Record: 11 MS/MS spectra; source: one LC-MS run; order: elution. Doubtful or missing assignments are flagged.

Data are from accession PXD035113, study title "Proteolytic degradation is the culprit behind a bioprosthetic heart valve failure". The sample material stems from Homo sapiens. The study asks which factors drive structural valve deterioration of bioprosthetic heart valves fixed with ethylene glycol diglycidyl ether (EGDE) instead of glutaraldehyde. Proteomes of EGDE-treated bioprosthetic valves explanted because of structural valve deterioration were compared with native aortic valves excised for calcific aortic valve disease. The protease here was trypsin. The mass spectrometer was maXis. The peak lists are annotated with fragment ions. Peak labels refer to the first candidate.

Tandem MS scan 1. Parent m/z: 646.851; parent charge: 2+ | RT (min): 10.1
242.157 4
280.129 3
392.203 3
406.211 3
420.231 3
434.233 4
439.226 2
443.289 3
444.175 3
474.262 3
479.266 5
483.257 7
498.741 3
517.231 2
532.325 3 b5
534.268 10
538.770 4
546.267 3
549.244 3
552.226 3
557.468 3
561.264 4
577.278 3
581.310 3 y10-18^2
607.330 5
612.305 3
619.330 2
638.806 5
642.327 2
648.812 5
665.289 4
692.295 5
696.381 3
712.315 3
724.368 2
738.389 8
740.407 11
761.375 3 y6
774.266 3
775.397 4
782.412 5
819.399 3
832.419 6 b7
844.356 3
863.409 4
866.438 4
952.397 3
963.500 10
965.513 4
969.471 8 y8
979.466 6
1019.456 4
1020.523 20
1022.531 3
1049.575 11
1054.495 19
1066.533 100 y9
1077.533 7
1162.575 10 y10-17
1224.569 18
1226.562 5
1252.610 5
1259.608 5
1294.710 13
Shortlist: {"LLPHANE(cam)VSQK": "speculative, 15%", "LLPHANEVSQK(cam)": "speculative, 10%"}

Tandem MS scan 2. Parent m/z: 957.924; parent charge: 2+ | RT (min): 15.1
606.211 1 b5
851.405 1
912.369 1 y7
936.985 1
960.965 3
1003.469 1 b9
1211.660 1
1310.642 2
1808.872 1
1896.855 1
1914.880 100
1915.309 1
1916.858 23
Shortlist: {"AMC(cam)QN(deam)GKLVYPSC(cam)EEK": "tentative, 55%"}

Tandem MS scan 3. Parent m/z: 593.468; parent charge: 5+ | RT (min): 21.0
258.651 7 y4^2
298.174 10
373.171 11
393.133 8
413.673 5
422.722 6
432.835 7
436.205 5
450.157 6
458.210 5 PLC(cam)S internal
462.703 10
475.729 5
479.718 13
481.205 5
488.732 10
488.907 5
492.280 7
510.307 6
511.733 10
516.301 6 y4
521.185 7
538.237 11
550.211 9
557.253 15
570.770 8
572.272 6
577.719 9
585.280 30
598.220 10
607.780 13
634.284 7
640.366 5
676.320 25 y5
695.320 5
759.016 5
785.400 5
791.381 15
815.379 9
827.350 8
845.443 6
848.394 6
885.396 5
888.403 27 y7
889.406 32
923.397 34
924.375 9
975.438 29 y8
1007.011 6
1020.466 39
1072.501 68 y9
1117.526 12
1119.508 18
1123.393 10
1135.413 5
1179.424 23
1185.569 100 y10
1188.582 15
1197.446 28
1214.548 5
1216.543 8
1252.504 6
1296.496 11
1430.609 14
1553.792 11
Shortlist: {"LDGAVGC(cam)MPLC(cam)SM(ox)DVRLPSPDC(cam)PFPR": "speculative, 30%", "LDGAVGC(cam)M(ox)PLC(cam)SMDVRLPSPDC(cam)PFPR": "speculative, 25%", "LDGAVGC(cam)MP(ox)LC(cam)SMDVRLPSPDC(cam)PFPR": "speculative, 5%"}

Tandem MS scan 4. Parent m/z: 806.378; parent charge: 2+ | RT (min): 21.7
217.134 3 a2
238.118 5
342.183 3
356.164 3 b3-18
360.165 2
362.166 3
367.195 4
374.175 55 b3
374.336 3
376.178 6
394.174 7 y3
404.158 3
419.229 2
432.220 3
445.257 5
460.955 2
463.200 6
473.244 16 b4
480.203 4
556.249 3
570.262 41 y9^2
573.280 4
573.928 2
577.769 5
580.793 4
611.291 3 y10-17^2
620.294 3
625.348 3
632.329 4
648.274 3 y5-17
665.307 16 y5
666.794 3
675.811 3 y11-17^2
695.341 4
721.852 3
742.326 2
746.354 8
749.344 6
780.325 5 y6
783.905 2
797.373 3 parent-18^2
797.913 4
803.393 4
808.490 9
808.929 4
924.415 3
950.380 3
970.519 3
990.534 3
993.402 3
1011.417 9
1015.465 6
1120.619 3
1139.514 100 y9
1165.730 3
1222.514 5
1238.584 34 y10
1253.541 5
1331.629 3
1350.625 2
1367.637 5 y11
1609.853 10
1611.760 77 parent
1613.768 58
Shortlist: {"MLEVPYVDRN(deam)SC(cam)K": "fair, 75%"}

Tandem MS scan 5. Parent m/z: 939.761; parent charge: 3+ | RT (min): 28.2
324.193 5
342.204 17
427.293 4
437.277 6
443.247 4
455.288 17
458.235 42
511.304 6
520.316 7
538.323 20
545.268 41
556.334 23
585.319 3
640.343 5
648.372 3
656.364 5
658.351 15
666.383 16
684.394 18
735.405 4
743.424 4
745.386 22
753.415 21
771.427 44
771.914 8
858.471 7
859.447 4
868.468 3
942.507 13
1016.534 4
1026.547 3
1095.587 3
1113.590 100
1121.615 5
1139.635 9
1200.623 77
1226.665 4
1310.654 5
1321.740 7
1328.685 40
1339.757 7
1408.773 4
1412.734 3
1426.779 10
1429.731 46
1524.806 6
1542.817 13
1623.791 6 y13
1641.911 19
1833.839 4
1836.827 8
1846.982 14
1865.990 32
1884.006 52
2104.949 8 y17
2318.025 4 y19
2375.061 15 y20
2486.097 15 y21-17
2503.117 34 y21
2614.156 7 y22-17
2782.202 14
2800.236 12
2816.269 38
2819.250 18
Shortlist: {"WQQGNVFSC(cam)SVM(ox)HEALHNHYTQK": "speculative, 25%"}

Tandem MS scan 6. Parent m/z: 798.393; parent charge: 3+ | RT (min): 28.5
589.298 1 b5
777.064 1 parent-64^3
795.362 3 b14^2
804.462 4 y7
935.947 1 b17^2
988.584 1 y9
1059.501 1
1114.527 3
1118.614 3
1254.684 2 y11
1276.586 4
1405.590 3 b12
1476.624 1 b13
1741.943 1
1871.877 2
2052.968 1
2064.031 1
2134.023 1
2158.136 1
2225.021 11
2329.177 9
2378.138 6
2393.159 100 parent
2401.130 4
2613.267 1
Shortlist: {"(+26)-KGETFSC(cam)M(ox)VGHEALPLAFTQK": "speculative, 35%"}

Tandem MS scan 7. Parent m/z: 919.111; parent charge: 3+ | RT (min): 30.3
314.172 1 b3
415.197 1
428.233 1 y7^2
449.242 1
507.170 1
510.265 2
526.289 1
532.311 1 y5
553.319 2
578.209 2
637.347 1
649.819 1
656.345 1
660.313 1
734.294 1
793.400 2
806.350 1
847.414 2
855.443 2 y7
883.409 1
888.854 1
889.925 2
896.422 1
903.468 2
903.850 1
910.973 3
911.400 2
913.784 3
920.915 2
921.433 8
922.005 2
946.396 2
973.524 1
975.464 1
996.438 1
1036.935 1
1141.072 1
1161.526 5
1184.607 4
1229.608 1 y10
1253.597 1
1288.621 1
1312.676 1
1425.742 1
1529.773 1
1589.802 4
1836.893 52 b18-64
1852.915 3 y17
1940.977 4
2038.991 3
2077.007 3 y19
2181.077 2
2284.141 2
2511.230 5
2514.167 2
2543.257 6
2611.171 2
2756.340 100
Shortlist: {"VDVYTTHSPAGTSVQ(-nh3)NM(ox)LHWSQAVK": "speculative, 30%"}

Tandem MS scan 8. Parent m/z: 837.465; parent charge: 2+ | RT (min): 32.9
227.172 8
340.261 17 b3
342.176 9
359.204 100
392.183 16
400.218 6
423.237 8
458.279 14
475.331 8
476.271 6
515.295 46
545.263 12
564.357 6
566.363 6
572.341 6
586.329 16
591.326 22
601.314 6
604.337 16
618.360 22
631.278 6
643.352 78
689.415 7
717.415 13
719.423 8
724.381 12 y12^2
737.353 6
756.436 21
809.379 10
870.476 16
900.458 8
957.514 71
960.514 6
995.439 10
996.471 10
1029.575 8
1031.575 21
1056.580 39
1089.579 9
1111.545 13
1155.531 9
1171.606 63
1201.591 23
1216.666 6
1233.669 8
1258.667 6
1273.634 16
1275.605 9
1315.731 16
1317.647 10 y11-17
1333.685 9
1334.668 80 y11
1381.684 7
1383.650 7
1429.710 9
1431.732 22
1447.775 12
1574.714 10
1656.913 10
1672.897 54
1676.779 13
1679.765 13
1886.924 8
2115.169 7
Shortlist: {"LLILTQAERLC(cam)MGR": "speculative, 25%"}

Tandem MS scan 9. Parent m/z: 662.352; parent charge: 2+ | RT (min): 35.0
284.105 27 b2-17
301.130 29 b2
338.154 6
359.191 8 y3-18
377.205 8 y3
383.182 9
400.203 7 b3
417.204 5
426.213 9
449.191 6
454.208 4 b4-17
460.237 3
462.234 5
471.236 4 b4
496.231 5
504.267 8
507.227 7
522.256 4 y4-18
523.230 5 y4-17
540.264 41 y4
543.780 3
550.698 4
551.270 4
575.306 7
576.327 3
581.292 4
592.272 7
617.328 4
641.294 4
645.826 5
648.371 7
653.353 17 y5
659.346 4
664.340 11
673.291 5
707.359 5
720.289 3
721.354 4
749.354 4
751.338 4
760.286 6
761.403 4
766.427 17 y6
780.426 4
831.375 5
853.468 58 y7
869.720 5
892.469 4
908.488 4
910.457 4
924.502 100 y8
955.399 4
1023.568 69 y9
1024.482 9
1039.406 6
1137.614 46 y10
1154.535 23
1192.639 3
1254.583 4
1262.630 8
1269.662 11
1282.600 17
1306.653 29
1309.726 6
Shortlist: {"WNVASLIYETK": "firm, 99%"}
Calculated mass: 1322.6871 Da

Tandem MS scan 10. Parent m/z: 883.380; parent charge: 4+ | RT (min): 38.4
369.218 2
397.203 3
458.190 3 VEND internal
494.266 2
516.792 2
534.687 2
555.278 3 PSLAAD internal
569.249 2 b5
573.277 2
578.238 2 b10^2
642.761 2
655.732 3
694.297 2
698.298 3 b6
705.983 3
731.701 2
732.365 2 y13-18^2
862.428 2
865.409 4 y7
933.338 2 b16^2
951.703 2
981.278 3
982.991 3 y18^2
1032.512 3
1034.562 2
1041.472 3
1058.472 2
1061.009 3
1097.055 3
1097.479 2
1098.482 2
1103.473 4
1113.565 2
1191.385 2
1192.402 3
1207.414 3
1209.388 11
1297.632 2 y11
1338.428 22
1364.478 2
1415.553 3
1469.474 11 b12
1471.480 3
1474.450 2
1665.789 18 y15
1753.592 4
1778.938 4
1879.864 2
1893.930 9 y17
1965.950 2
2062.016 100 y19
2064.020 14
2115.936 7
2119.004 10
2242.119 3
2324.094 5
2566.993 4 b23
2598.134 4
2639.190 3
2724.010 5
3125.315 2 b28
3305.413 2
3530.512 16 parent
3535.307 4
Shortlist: {"SHC(cam)IAEVENDEM(ox)PADLPSLAADFVESKDVC(cam)K with a calcium ion in place of two protons (+37.947 Da) (unlocalised)": "tentative, 40%"}

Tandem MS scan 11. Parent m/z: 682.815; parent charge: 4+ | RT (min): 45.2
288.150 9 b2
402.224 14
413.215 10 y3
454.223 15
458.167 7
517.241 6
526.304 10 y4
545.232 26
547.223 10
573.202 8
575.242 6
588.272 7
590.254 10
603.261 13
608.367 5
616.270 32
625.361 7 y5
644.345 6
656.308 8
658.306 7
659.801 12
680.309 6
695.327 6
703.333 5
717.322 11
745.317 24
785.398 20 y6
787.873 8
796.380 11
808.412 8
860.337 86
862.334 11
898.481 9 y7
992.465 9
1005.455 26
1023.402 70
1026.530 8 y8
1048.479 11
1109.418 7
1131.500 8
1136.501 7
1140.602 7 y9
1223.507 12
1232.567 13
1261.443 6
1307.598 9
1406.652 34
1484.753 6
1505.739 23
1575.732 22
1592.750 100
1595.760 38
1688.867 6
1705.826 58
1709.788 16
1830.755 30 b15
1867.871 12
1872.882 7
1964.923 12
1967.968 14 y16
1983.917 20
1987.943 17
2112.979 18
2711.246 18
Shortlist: {"RMP(ox)C(cam)AEDYLSVVLNQLC(cam)VLHEK with a calcium ion in place of two protons (+37.947 Da); the site is not settled": "speculative, 30%", "RM(ox)PC(cam)AEDYLSVVLNQLC(cam)VLHEK + a calcium ion in place of two protons (+37.947 Da) (site open)": "speculative, 10%"}